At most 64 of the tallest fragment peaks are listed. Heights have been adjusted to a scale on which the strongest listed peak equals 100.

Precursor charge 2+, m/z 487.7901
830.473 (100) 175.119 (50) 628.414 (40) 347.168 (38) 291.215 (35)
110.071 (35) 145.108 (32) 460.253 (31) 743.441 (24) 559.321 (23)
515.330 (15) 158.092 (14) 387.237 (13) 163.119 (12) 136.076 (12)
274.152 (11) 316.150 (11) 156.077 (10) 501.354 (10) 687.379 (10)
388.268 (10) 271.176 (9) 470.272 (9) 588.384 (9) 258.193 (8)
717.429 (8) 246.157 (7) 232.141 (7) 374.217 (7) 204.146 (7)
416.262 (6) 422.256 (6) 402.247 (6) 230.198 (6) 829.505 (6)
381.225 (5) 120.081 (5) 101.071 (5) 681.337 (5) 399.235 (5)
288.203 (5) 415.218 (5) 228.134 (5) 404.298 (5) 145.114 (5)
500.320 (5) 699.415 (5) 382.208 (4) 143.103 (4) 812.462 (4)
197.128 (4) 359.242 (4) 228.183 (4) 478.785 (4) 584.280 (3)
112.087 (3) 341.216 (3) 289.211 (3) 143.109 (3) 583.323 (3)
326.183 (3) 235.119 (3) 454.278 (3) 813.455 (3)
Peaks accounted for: 175.119 -> y1 | 288.203 -> y2 | 416.262 -> y3 | 515.330 -> y4 | 628.414 -> y5 | 743.441 -> y6 | 232.141 -> b1 | 347.168 -> b2 | 460.253 -> b3 | 559.321 -> b4 | 687.379 -> b5 | 158.092 -> y1-NH3 | 271.176 -> y2-NH3 | 399.235 -> y3-NH3 | 204.146 -> a1 | 478.785 -> prec-H2O^2+ | 341.216 -> IVQ internal | 101.071 -> imm Q | 112.087 -> imm R-NH3 | 145.108 -> whole tag
Top hit: [iTRAQ4plex]-SDIVQLR [99%]
Modified residues: an iTRAQ 4-plex tag on the N-terminus
Chemical formula: C39[13C]3H75N12[15N]O13
Share of listed intensity explained: 44%
Bond coverage: 6 of 6
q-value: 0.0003
Protein: Vigilin (Hdlbp, Q8VDJ3)
Location: 551-557
Residues the ladder does not order: none

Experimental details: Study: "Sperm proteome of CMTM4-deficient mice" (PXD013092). The biological source of the sample is Mus musculus. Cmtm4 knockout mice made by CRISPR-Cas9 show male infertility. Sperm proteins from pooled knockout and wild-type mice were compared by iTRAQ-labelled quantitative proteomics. The sample: material: sperm; itraq mix: Cmtm4 knockout and wild type. The protease here was trypsin. Mass spectrometer: Q Exactive.